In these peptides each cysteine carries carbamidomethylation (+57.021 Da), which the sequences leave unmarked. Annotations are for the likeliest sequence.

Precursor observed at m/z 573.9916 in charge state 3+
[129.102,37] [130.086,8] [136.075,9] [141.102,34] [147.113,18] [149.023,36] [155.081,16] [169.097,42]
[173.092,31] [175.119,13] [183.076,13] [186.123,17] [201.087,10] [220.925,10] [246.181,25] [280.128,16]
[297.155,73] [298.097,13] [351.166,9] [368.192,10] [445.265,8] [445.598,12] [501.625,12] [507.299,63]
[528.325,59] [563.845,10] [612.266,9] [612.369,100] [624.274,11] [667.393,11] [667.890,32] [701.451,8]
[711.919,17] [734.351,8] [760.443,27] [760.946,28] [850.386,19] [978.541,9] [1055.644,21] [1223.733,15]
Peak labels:
y1 +K: 147.113
y2 +V: 246.181
y6: 701.451
y9 +PEK: 1055.644
y9 2+: 528.325
y10 2+ +A: 563.845
y11 +P: 1223.733
y11 2+: 612.369
y13 2+ +AQ: 711.919
y14 2+ +P: 760.443
y14 3+: 507.299
b2 +EA: 201.087
y1-H2O: 129.102
y1-NH3: 130.086
y12-H2O 2+: 667.393
y12-NH3 2+: 667.890
b2-H2O: 183.076
b3-H2O: 280.128
b4-H2O: 351.166
a2: 173.092
internal-AP-CO: 141.102
internal-AP: 169.097
internal-PAQ: 297.155
internal-APAQ: 368.192
y14 2+ isotope: 760.946
Proposed peptide: EAPAQPAPEKVKVEVK (high, 99%)
Molecular formula: C77H130N20O24
Theoretical neutral mass: 1718.9567 Da
Explained intensity: 78%
Bond coverage: 8 of 15
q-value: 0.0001
Observed mass: 1718.953 Da

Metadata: Species in the dataset: Homo sapiens and Mus musculus. Proteins were cut into peptides with trypsin. Instrument | Q Exactive.